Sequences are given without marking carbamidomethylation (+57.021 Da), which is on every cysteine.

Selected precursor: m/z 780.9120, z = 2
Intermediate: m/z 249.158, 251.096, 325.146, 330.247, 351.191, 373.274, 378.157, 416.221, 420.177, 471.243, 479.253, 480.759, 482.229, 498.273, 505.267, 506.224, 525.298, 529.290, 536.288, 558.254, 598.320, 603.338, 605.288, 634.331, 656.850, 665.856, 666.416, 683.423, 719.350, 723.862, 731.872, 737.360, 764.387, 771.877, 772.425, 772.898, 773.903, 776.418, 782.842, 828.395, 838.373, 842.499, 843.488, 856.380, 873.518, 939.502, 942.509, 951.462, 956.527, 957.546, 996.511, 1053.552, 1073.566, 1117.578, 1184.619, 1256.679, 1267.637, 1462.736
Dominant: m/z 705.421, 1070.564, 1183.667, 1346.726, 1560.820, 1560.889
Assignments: y4 at 479.25, internal-DYLN at 506.22, b5 at 605.29, b11^2 at 634.33, y6 at 705.42, b6 at 719.35, a7 at 828.40, b7-H2O at 838.37, y7 at 842.50, b7 at 856.38, y8-NH3 at 939.50, b8-H2O at 951.46, y8 at 956.53, y9-NH3 at 1053.55, y9 at 1070.56, y10 at 1183.67, b11 at 1267.64, y11 at 1346.73
Likeliest peptide: VDYLNNHLLQGFK [0.99]
PTMs: none | Molecular formula: C72H109N19O20 | Monoisotopic mass: 1559.8096 Da | Precursor mass error: -0.1 ppm | Share of listed intensity explained: 38% | Bond coverage: 8 of 12 | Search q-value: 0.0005 | Source protein: Alpha-2-HS-glycoprotein (Ahsg, P29699) | Location: 45-57 | Observed mass: 1559.809 Da

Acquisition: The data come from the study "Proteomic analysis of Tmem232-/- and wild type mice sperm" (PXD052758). Source organism: Mus musculus. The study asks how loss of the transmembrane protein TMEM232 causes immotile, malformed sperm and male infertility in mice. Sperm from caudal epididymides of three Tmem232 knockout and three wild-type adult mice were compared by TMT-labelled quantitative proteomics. The sample: material: sperm from caudal epididymis; time: 8 weeks old; multiplexed genotypes: Tmem232 knockout and wild type. Protein cleavage by trypsin. Spectra were acquired on timsTOF Pro. The software merged each recognised isotope cluster into one peak at charge 1.